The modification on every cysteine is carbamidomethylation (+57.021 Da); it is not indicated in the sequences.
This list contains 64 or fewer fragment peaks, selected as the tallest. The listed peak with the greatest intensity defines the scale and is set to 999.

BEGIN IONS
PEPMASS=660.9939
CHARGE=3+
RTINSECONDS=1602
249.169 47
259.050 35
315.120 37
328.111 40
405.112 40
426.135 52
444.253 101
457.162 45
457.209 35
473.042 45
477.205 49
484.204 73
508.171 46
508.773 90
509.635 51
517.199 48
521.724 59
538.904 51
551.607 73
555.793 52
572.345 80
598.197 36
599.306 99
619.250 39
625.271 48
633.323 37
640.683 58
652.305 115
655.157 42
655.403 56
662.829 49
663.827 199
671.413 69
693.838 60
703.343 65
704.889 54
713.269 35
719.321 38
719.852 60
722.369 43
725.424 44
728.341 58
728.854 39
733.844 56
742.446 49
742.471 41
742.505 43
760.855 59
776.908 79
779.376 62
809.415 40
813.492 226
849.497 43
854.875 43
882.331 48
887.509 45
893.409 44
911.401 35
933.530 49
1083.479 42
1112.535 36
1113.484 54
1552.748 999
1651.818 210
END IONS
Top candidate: ESLVPEESCHAAVKPATR 99%
Chemical formula: C83H137N25O29S; Monoisotopic mass: 1979.9735 Da; Mass error: -6.9 ppm; Intensity explained: 49%; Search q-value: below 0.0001; Protein: ADAM metallopeptidase with thrombospondin type 1 motif, 13 (adamts13, A0A8D0CML3); Stretches of unproven order: E1-L3, C9-H10, P15-R18
Ions assigned: 444.253 y4, 555.793 y10 2+, 572.345 y5, 599.306 y11 2+, 663.827 y12 2+, 671.413 y6, 719.852 y13-NH3 2+, 725.424 y7-NH3, 728.341 y13 2+, 742.446 y7, 760.855 b14-NH3 2+, 813.492 y8, 933.530 y9-NH3, 1552.748 y14, 1651.818 y15

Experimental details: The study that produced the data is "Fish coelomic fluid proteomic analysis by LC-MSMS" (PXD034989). The proteins had been digested by trypsin. The mass spectrometer was timsTOF Pro.